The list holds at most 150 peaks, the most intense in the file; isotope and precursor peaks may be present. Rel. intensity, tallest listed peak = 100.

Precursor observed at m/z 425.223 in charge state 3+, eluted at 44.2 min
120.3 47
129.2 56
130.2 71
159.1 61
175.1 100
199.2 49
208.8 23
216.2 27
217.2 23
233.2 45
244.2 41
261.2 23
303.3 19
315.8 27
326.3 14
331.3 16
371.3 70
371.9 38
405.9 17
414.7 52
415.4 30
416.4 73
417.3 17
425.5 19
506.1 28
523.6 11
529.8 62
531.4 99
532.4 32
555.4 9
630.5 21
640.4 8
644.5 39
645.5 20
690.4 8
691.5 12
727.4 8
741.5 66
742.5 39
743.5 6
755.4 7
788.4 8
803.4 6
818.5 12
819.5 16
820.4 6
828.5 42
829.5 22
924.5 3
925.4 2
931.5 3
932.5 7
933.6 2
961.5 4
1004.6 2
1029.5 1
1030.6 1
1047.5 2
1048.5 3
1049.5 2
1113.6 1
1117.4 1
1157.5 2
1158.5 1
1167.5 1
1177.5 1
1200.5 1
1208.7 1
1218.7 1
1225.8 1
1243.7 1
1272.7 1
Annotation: 175.1 [y1]; 303.3 [y2]; 416.4 [y3]; 208.8 [y3^2+]; 531.4 [y4]; 644.5 [y5]; 741.5 [y6]; 371.3 [y6^2+]; 828.5 [y7]; 414.7 [y7^2+]; 315.8 [b6^2+]; 405.9 [y7-H2O^2+]; 159.1 [Imm-W]; 417.3 [y3 isotope]; 532.4 [y4 isotope]; 645.5 [y5 isotope]; 742.5 [y6 isotope]; 829.5 [y7 isotope]
Putative peptide: DSGWSPLDIKR
Posterior probability: 99%
Molecular formula: C56H88N16O18
Matched intensity: 52%
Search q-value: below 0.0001
Precursor neutral mass: 1272.647 Da
Stretches of unproven order: D1-W4

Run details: The material is from Mus musculus. Sample details: strain: TX1072 female embryonic stem cell line or derived clone; material: embryonic stem cell nuclear extract; extract: anti-FLAG immunoprecipitation, on-bead digest. Proteins were proteolysed with trypsin. Spectra were recorded on Orbitrap Fusion using HCD fragmentation. MS2 resolution: low (0.5 m/z tolerance).